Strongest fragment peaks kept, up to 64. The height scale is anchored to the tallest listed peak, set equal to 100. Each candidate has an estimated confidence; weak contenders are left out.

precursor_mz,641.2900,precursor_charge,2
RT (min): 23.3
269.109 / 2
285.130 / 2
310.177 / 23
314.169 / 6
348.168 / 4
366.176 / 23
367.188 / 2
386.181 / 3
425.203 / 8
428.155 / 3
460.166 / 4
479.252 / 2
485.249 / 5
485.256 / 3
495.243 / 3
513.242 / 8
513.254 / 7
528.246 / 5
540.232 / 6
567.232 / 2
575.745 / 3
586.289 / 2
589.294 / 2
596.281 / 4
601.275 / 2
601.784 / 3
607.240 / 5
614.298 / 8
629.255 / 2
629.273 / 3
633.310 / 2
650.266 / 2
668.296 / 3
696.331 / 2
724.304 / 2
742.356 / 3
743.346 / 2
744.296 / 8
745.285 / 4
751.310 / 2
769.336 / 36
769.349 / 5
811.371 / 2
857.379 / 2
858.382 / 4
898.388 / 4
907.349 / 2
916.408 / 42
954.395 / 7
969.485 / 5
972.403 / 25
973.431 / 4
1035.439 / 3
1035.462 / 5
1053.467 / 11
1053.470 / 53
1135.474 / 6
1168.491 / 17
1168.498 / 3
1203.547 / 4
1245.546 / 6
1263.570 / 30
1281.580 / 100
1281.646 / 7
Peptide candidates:
  LDHFTQDDYK, confident
Chemical formula: C57H80N14O20
Precursor error: -1.5 ppm
Matched intensity: 64%
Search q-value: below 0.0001
Stretches of unproven order: none
Peak labels:
310.177: y2
348.168: b3-H2O
366.176: b3
386.181: int HFT
425.203: y3
460.166: int TQDD
485.249: a4
495.243: b4-H2O
513.242: b4
540.232: y4
575.745: y9-H2O²⁺
596.281: b5-H2O
614.298: b5
668.296: y5
742.356: b6
769.336: y6
857.379: b7
898.388: y7-H2O
916.408: y7
954.395: b8-H2O
972.403: b8
1035.462: y8-H2O
1053.467: y8
1135.474: b9
1168.491: y9
1281.580: prec

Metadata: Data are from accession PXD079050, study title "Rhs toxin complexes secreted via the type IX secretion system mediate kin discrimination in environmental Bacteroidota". Species of origin: Chryseobacterium nematophagum. The sample was digested using trypsin. What were the spectra measured on? timsTOF HT.